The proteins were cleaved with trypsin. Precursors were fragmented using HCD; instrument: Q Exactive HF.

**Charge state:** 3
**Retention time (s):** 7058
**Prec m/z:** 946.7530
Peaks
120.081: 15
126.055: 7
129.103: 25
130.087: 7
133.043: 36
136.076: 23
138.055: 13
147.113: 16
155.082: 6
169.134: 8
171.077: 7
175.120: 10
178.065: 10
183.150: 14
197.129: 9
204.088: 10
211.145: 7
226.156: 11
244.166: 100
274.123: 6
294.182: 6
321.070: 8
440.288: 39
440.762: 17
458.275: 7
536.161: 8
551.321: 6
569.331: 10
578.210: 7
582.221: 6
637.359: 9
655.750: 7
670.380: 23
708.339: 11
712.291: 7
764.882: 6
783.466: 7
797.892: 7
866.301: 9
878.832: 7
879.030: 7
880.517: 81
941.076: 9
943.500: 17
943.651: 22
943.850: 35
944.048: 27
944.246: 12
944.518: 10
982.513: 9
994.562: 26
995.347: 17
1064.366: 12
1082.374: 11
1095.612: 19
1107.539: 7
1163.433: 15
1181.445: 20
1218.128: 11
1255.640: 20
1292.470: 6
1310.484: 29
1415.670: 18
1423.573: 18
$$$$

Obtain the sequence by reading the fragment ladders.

Given a precursor m/z of 946.7530 and a charge of 3+, the neutral mass equals 2837.237 Da.

y ions, from the C-terminus, starting at water plus a proton (19.018):
y1 147.113: +128.095 = K
y2 244.166: +97.053 = P
y4 440.288: +196.122 = tentatively P + V, order unknown
y5 569.331: +129.043 = E
y6 670.380: +101.049 = T
y7 783.466: +113.086 = L/I
y8 880.517: +97.051 = P
y9 994.562: +114.045 = N
y10 1095.612: +101.050 = T
y11 1255.640: +160.028 = C(+57.02)
y12 1415.670: +160.030 = C(+57.02)
Subtracting the last y ion from MH+: 1422.57 = residues left unassigned

b series, reading in from the N-terminus, initial value a proton (1.007):
b ion 578.210: +577.203 = residues left unassigned
b ion 866.301: +288.091 = tentatively C(+57.02) + Q, order unknown
b ion 995.347: +129.046 = E
b ion 1082.374: +87.027 = S
b ion 1181.445: +99.071 = V
b ion 1310.484: +129.039 = E
b ion 1423.573: +113.089 = L/I

These steps get as far as (577.203 Da)(288.091 Da)ESVELC[Carbamidomethyl]C[Carbamidomethyl]TNPLTE(196.122 Da)PK, leaving the gaps open. Each L may be isoleucine.

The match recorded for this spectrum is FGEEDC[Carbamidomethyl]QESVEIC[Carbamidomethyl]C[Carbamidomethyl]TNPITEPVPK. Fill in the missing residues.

577.203 = FGEED (calculated 577.202)
288.091 = C[Carbamidomethyl]Q (calculated 288.089)
196.122 = PV (calculated 196.121)
Its calculated mass is 2837.219 Da, and the precursor gives 2837.237.

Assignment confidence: 99%
Fragment matches: [(244.166, "y2"), (880.517, "y8"), (440.288, "y4"), (133.043, "C(cam) immonium"), (1310.484, "b11"), (994.562, "y9"), (129.103, "y1-H2O"), (670.380, "y6"), (1255.640, "y11"), (1181.445, "b10"), (1095.612, "y10"), (1415.670, "y12"), (1423.573, "b12"), (995.347, "b8"), (440.762, "y8++"), (147.113, "y1"), (120.081, "F immonium"), (1163.433, "b10-H2O"), (183.150, "internal PI-CO"), (1064.366, "b9-H2O"), (226.156, "y2-H2O"), (708.339, "y12++"), (1082.374, "b9"), (569.331, "y5"), (866.301, "b7"), (197.129, "internal PV"), (637.359, "internal PITEPV"), (941.076, "precursor-NH3+++"), (169.134, "internal PV-CO"), (321.070, "internal C[Carbamidomethyl]C[Carbamidomethyl]"), (536.161, "internal C[Carbamidomethyl]C[Carbamidomethyl]TN"), (130.087, "y1-NH3"), (578.210, "b5"), (783.466, "y7"), (211.145, "internal PI"), (294.182, "internal PVP"), (764.882, "y13++"), (1292.470, "b11-H2O"), (274.123, "internal IC[Carbamidomethyl]"), (551.321, "y5-H2O")]